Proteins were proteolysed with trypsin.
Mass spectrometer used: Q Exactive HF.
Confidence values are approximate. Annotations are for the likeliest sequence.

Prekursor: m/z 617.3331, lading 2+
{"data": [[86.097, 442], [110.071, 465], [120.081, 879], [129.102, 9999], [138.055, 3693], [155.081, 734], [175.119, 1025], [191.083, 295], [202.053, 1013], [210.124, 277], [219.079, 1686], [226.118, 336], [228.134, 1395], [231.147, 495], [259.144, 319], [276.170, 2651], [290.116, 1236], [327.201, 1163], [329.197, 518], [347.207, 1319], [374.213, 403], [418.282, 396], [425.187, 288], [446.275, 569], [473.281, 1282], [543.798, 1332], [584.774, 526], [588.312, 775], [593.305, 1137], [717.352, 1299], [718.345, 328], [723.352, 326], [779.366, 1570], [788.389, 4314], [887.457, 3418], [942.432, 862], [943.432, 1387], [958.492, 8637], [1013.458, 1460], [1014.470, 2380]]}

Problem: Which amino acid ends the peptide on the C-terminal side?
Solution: R, arginine.

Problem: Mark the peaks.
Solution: 120.081 is imm. F | 175.119 is y_1+ | 259.144 is b_2-NH3+ | 276.170 is b_2+ | 329.197 is b_3-H2O+ | 347.207 is b_3+ | 374.213 is y_3+ | 418.282 is a_4+ | 446.275 is b_4+ | 473.281 is y_4+ | 543.798 is y_10++ | 588.312 is y_5+ | 717.352 is y_6+ | 788.389 is y_7+ | 887.457 is y_8+ | 958.492 is y_9+

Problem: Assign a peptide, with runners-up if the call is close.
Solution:
1. FKAVAEDVAQR	99%
Another precursor seems to contribute: AM(+15.99)AYGEGPTYR (2+, m/z 616.27): 219.079 is b_2+ | 290.116 is b_3+ | 593.305 is y_5+ | 779.366 is y_7+ | 942.432 is y_8+